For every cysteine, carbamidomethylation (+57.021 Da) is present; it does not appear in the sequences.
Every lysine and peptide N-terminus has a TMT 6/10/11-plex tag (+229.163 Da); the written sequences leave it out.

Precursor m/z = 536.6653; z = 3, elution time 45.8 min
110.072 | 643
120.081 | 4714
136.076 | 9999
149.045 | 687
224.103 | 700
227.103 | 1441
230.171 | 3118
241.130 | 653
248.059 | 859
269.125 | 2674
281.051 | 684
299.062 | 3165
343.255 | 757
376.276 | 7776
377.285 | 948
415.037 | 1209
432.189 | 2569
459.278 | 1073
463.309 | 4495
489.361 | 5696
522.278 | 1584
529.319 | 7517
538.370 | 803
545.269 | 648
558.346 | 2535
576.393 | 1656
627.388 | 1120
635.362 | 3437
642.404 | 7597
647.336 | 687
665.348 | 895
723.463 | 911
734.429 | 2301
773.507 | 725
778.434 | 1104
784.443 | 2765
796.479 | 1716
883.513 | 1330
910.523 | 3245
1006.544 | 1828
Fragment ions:
mz,ion
376.276,y1 +K
489.361,y2 +L
773.507,y6
522.278,b2 +EY
635.362,b3 +I
734.429,b4 +V
1006.544,b8
136.076,immonium Y
230.171,cleaved tag
Proposed sequence: EYIVTGGGLLK
Conf.: 99%
Modified residues: only the fixed ones | Chemical formula: C69[13C]8H128N14[15N]2O20 | Monoisotopic mass: 1606.9700 Da | Measured neutral mass: 1606.974 Da

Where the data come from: Taxon: Rattus norvegicus. Digestion was done with trypsin. The spectra come from Q Exactive HF, and fragmentation was by HCD.